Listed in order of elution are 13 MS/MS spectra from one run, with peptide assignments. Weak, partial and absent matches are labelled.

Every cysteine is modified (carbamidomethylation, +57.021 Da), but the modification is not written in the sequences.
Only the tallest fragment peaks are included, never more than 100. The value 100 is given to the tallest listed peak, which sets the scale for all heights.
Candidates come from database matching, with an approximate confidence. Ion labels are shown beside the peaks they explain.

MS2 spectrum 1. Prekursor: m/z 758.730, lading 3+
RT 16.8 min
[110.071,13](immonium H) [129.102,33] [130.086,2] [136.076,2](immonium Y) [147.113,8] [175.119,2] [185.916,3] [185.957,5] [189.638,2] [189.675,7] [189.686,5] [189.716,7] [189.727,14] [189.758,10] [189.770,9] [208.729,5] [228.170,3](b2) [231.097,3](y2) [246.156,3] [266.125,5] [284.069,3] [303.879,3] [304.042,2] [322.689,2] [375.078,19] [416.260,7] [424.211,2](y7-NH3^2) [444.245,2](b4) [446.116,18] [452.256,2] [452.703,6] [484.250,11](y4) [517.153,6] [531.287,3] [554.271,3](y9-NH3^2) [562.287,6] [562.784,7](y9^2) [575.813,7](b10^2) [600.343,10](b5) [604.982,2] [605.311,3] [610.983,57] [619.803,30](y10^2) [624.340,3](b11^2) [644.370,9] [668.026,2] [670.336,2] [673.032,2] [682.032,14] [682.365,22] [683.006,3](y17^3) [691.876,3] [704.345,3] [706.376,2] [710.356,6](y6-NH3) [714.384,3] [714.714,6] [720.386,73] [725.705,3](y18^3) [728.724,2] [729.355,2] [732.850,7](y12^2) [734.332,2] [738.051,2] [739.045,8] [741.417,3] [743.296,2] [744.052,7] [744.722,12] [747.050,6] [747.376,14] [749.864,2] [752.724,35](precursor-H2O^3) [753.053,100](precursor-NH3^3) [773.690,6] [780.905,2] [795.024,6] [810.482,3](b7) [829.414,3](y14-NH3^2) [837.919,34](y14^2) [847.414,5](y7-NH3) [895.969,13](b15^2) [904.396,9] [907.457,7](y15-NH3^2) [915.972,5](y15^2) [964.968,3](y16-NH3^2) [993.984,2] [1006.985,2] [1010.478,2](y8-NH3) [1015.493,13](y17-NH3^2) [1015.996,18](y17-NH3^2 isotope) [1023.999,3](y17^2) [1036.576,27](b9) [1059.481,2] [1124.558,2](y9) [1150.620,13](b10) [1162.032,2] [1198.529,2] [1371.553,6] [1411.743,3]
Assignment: VKTDRPLPENPYHSRPRPD
Confidence in the match: confident

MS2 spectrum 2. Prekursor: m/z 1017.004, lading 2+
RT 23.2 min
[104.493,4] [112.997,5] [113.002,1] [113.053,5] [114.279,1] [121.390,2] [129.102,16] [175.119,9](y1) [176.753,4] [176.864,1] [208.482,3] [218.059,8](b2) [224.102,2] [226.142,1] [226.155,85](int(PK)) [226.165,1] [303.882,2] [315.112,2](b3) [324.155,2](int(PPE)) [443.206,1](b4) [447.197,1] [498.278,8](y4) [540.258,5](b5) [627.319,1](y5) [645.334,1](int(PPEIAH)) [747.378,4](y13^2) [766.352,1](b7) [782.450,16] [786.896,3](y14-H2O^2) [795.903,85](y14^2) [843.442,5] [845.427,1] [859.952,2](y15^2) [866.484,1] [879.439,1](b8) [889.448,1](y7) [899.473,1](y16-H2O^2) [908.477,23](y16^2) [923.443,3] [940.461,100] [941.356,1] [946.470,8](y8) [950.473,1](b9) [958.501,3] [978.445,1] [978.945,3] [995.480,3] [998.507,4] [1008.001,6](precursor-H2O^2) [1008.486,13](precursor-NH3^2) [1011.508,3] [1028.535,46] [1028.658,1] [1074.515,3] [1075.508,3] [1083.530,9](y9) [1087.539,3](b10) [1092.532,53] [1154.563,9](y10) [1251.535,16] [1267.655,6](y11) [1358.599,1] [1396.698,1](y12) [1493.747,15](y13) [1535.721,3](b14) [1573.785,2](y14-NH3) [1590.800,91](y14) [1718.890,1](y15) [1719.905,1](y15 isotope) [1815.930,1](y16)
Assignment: GCPKPPEIAHGYVEHSVR
Confidence in the match: confident

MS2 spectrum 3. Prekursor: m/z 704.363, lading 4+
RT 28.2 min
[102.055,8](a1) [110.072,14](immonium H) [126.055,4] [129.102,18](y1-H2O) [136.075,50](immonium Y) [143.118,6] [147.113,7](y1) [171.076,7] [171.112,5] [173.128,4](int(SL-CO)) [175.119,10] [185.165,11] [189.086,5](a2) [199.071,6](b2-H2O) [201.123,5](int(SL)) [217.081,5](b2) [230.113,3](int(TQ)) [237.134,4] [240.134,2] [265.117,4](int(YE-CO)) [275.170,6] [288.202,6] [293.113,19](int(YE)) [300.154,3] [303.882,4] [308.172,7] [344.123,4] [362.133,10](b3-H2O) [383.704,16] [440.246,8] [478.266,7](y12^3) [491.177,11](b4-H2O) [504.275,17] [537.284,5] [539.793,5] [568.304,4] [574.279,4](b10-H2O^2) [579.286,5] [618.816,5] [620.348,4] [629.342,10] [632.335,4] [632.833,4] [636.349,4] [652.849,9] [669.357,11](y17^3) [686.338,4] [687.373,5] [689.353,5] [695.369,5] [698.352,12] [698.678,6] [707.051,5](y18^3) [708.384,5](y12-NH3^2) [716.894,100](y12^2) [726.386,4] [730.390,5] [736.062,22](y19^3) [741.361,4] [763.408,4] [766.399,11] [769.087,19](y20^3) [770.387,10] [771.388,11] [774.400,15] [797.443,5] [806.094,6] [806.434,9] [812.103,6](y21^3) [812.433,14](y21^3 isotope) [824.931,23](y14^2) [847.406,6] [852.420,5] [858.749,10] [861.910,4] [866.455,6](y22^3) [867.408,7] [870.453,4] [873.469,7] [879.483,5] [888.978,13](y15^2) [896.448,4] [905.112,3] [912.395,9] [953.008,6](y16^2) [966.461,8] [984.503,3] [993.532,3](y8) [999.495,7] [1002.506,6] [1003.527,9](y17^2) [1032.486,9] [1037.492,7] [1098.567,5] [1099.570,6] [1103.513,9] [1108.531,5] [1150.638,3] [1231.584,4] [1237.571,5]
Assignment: ESYEVSLTQKTDPSVRPMHERVPK selected as M+1
Confidence in the match: confident

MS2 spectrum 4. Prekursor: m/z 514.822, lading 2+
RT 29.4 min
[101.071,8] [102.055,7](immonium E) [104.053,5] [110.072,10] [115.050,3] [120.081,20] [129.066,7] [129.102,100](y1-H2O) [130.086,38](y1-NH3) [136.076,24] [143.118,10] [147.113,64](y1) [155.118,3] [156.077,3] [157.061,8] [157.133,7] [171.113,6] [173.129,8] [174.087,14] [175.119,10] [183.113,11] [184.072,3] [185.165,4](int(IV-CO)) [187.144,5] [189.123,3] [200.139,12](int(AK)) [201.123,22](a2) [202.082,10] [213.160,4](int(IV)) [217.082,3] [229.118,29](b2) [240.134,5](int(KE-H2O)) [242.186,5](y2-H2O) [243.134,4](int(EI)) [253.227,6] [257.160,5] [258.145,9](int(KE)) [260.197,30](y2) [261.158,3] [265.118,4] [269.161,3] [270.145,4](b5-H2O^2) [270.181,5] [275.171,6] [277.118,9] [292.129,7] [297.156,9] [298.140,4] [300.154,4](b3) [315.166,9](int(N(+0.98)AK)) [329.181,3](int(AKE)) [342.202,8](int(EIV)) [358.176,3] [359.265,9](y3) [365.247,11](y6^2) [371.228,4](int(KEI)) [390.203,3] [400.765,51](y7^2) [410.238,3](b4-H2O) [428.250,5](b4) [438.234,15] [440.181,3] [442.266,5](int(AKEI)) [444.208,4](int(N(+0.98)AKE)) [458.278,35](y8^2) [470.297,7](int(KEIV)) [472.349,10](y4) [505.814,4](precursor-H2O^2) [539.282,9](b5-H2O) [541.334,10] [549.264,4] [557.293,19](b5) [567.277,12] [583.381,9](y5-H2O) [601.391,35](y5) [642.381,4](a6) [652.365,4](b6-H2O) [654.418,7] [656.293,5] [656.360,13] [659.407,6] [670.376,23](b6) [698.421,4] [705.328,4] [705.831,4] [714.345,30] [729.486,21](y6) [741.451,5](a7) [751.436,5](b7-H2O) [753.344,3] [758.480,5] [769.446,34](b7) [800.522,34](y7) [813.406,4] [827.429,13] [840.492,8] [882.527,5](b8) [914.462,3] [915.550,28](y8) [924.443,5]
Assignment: LN(+0.98)AKEIVLK
Confidence in the match: confident

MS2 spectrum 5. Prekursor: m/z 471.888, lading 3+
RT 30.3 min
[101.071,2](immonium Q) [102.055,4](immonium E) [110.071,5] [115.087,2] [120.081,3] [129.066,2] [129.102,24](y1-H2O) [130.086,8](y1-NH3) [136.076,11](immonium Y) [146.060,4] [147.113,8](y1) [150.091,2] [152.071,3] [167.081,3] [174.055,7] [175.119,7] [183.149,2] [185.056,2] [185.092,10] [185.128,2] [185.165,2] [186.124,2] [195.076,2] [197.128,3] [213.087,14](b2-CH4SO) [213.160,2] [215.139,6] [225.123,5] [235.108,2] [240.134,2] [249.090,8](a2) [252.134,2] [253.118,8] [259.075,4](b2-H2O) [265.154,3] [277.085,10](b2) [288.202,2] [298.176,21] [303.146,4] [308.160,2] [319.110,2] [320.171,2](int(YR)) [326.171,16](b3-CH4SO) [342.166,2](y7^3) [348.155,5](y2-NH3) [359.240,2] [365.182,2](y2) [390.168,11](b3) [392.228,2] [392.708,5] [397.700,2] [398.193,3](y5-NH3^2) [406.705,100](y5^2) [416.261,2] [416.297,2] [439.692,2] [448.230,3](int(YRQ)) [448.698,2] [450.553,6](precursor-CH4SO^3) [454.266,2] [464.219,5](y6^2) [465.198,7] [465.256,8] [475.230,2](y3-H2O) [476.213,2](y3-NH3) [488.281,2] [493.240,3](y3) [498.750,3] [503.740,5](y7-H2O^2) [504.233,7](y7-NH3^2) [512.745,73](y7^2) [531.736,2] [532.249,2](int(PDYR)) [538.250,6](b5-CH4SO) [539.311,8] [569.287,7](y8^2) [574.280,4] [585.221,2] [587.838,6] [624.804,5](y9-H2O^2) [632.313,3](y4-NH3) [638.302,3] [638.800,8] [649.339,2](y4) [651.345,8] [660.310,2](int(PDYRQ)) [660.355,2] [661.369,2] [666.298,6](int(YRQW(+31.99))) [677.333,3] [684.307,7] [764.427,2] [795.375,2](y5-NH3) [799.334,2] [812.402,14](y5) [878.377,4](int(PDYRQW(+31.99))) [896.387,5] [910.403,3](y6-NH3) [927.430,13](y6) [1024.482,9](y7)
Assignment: M(+15.99)ELPDYRQW(+31.99)K
Confidence in the match: probable

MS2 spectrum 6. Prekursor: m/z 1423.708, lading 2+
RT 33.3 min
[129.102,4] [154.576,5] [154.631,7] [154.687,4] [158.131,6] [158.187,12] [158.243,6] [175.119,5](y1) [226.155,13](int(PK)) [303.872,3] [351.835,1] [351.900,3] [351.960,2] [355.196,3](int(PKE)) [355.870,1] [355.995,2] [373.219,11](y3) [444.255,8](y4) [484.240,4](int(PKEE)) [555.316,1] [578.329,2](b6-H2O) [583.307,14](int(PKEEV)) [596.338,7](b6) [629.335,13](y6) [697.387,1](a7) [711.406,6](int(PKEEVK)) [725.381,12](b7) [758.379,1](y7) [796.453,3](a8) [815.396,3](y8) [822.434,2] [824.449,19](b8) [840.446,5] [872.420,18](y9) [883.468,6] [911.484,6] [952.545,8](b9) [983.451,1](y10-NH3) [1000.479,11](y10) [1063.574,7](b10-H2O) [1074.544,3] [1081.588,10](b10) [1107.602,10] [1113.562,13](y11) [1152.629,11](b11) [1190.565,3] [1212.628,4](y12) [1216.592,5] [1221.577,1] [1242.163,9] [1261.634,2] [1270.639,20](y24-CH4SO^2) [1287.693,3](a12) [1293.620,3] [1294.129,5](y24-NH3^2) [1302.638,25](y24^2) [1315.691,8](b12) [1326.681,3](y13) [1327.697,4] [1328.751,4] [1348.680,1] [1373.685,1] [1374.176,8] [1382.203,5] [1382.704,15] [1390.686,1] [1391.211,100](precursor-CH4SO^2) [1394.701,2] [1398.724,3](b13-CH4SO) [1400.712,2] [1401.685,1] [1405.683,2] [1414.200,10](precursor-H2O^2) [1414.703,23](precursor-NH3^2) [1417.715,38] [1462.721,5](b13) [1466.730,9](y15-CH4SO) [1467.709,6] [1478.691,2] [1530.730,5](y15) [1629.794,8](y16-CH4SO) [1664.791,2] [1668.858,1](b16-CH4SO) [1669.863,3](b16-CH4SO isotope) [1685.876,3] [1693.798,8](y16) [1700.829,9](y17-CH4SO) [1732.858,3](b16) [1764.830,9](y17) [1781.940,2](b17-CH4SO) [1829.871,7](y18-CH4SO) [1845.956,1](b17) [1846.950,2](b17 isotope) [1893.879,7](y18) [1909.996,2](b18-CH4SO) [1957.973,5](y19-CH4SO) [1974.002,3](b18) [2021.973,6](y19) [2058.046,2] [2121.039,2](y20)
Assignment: AGIPKEEVKEAYM(+15.99)GNVLQGGEGQAPTR selected as M+1
Confidence in the match: confident

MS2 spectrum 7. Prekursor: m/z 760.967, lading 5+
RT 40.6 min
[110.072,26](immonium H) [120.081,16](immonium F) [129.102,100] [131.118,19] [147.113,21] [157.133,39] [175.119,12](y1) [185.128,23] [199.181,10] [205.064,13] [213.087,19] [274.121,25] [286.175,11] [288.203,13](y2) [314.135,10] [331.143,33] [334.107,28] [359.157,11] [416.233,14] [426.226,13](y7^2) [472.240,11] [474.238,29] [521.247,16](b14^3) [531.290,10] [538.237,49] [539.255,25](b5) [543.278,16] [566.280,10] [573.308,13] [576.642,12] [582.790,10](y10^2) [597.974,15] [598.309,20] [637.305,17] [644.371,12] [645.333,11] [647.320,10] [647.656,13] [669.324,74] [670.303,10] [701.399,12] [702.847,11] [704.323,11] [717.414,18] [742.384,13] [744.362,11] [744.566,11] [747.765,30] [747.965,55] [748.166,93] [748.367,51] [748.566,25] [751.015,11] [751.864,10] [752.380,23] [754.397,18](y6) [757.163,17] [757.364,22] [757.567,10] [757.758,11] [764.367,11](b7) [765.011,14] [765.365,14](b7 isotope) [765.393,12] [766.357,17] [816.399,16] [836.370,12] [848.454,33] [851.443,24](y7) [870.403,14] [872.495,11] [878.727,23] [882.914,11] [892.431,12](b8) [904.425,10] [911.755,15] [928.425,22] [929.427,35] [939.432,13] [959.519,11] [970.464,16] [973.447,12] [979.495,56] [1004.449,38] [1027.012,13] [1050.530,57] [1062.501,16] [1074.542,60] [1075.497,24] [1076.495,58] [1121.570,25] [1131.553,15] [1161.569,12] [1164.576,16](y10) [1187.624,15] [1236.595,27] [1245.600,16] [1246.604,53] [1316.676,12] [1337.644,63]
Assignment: HSQSVPQQPEDEAKPHEVEPPSVTPDTPATM(+15.99)FLR selected as M+3
Confidence in the match: probable

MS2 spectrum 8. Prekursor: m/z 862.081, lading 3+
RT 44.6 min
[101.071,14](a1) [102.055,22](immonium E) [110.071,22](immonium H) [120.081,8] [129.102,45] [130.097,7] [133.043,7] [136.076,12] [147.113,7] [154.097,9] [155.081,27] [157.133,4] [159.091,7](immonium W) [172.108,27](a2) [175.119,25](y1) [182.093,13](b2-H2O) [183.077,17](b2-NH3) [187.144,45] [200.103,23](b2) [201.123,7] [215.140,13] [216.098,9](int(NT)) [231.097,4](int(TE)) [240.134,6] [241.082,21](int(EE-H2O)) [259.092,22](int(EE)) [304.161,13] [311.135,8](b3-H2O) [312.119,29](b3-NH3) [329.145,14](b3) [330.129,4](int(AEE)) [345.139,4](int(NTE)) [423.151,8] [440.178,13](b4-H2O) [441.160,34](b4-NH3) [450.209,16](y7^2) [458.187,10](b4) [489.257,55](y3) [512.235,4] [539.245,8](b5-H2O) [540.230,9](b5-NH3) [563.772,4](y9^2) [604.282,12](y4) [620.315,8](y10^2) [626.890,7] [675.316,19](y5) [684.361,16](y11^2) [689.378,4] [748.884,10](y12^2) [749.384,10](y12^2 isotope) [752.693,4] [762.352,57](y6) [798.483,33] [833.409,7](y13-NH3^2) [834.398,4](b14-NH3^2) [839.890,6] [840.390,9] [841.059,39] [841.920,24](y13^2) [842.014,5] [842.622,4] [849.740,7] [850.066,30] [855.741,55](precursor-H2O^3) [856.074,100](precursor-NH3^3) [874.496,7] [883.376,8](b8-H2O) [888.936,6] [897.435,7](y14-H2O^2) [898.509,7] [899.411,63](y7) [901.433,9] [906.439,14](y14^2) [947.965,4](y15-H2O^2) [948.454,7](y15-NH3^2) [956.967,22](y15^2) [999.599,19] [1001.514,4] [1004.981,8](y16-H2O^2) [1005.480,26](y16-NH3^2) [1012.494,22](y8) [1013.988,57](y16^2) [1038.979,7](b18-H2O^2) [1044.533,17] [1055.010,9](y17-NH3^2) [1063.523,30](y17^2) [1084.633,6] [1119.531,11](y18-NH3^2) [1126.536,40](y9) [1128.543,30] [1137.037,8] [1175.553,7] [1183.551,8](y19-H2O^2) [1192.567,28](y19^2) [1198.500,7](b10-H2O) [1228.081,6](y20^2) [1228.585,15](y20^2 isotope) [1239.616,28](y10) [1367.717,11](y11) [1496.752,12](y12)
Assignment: QAEEVNTEWEKLNLHSADWQR selected as M+1
Confidence in the match: confident

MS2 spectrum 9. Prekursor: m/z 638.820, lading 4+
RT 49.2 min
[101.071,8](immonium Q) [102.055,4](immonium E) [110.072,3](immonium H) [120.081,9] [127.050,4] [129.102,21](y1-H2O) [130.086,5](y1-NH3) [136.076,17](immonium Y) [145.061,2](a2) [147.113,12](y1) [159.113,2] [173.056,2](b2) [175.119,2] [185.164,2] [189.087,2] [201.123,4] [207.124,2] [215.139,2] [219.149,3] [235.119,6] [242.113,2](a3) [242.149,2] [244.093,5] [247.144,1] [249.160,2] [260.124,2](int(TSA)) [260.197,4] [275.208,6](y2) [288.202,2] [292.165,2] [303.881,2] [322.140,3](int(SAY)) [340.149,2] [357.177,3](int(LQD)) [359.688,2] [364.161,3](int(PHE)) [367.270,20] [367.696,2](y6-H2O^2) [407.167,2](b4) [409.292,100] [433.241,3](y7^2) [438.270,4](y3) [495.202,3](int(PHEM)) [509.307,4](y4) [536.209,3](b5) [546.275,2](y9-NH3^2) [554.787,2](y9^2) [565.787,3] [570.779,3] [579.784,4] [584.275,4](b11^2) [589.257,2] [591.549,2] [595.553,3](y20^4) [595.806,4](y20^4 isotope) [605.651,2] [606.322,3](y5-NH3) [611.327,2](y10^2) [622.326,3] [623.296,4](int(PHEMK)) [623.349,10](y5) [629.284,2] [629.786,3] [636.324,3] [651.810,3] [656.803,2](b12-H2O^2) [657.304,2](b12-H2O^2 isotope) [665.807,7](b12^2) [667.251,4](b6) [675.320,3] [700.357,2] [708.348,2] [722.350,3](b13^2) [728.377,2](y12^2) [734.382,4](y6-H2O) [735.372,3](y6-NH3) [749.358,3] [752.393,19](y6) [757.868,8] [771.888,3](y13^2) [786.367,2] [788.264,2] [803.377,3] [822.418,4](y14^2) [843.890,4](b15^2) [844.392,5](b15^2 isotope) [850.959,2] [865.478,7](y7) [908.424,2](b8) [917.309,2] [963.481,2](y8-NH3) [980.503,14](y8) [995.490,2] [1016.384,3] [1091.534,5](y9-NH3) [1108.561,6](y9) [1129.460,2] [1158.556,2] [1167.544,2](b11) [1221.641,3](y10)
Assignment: GDPHEMKITSAYLQDIENAYKK selected as M+1
Confidence in the match: confident

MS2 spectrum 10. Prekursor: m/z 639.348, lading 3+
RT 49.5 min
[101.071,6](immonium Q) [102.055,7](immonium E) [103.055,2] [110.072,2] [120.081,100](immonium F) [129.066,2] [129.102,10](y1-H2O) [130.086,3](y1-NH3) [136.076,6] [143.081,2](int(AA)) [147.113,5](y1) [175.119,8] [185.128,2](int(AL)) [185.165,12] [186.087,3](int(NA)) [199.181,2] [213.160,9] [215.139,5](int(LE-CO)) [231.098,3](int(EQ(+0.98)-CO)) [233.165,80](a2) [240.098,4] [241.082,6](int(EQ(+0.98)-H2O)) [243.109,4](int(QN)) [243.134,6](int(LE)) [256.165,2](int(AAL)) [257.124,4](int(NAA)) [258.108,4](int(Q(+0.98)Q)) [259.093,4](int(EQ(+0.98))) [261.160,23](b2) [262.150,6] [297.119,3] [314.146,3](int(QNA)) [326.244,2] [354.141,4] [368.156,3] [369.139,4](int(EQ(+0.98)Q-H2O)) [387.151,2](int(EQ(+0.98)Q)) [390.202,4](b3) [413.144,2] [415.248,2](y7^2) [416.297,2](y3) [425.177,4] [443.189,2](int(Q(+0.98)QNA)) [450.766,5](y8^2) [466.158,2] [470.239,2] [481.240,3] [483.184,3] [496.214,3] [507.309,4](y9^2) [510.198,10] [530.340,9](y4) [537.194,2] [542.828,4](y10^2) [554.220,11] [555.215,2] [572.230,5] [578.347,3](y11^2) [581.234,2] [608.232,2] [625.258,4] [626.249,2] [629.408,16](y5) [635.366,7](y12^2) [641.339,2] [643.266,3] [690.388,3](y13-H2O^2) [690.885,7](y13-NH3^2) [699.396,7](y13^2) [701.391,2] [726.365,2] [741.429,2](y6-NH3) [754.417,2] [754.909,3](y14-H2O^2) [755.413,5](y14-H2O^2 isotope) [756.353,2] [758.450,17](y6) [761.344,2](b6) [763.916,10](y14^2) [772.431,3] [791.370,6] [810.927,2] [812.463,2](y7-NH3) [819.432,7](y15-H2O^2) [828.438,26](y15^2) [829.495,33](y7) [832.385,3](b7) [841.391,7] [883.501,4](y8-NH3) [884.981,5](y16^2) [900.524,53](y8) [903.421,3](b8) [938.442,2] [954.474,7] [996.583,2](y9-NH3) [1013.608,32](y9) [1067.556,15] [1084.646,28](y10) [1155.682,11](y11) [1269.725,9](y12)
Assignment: FLEQ(+0.98)QNAALAAEVNRLK
Confidence in the match: probable
Alternative assignments: FLEQQ(+0.98)NAALAAEVNRLK (unlikely)
Same sequence; the site is what is uncertain.

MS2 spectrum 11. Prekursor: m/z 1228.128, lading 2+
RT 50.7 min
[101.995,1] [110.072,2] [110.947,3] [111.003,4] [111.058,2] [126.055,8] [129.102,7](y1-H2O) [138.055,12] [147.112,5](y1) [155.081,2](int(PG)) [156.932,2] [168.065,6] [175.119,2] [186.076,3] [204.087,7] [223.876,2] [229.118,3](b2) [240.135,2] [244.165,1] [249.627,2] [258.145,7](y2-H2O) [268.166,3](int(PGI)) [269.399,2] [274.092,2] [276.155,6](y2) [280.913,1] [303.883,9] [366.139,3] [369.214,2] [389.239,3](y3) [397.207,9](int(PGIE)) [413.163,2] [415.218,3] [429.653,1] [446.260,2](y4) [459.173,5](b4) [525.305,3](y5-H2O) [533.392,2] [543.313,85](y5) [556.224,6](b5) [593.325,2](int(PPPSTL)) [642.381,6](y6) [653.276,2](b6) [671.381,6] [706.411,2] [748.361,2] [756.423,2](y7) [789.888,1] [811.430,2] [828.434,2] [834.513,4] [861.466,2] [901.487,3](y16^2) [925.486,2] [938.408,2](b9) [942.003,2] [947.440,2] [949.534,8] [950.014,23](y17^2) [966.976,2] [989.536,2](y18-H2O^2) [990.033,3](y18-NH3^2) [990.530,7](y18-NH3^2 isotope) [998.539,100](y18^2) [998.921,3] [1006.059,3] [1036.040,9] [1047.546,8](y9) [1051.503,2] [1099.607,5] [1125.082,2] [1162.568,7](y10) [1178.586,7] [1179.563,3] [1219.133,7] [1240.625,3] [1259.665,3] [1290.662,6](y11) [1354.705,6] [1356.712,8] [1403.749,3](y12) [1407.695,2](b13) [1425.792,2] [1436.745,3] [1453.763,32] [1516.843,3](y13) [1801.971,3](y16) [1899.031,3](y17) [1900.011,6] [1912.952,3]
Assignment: LDDDPPPSTLLKDYQNVPGIEK selected as M+1
Confidence in the match: confident

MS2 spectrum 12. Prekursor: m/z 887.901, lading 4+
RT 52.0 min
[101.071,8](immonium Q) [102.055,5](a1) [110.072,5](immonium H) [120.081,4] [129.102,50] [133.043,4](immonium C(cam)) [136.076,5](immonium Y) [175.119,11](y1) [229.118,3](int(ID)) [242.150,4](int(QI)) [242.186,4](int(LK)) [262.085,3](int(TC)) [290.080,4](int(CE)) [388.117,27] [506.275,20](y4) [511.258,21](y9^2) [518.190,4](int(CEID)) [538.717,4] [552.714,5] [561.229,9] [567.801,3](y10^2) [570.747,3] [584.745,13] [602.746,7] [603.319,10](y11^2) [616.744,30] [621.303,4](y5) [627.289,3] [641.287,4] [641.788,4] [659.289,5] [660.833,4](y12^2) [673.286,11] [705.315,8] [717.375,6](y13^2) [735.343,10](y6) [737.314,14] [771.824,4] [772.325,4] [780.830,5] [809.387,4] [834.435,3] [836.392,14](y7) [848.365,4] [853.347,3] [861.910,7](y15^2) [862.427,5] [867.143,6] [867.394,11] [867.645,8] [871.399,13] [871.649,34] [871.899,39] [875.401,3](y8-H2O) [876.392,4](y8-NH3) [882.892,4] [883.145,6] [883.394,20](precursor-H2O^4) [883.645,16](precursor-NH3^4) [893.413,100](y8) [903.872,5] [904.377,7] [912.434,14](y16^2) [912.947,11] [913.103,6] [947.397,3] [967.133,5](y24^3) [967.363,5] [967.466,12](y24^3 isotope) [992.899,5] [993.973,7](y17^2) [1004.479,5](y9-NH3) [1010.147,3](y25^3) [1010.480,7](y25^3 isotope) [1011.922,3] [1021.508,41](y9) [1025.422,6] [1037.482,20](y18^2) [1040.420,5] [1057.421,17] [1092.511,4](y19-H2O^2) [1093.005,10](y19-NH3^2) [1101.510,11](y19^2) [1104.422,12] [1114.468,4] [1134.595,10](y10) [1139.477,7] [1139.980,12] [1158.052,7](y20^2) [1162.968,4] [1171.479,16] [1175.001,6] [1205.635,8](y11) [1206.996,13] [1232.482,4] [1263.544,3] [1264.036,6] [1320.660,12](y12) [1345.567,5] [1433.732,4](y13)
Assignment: Q(+0.98)EMMEYRHQIQSYTCEIDALKGTNDSLMR
Confidence in the match: possible
Alternative assignments: QEMMEYRHQ(+0.98)IQSYTCEIDALKGTNDSLMR (unlikely); QEMMEYR(+0.98)HQIQSYTCEIDALKGTNDSLMR (unlikely)
Same sequence; the site is what is uncertain.

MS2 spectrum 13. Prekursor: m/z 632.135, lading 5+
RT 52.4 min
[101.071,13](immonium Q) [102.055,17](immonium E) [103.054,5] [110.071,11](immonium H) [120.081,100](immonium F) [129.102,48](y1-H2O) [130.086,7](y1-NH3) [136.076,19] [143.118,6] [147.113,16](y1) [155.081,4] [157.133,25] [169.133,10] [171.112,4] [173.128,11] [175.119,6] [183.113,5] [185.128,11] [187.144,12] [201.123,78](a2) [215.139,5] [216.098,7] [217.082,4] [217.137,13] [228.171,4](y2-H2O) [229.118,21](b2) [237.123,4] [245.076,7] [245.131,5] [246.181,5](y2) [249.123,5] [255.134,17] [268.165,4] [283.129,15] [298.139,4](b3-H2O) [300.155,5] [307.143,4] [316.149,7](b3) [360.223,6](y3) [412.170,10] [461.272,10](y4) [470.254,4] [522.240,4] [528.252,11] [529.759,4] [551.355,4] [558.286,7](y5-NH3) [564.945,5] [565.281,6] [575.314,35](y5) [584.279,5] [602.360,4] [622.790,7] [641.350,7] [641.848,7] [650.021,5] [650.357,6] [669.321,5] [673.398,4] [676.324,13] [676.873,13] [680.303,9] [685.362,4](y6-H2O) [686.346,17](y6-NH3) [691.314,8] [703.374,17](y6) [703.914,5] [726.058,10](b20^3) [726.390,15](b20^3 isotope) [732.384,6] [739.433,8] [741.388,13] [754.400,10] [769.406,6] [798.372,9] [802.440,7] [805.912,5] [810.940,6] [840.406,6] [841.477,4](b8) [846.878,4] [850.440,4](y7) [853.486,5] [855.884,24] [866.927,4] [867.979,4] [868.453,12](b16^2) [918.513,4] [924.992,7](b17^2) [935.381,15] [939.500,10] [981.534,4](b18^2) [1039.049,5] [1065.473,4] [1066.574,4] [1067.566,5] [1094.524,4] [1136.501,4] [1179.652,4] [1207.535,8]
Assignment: DLSLNKLGIQTDDKGHIIVDEFQNTNVK selected as M+2
Confidence in the match: confident

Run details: The sample derives from Homo sapiens. The sample: material: right atrium biopsy; clinical group: mitral valve regurgitation; fraction: 10. Protease: trypsin. Note that the data were acquired on Q Exactive with HCD fragmentation.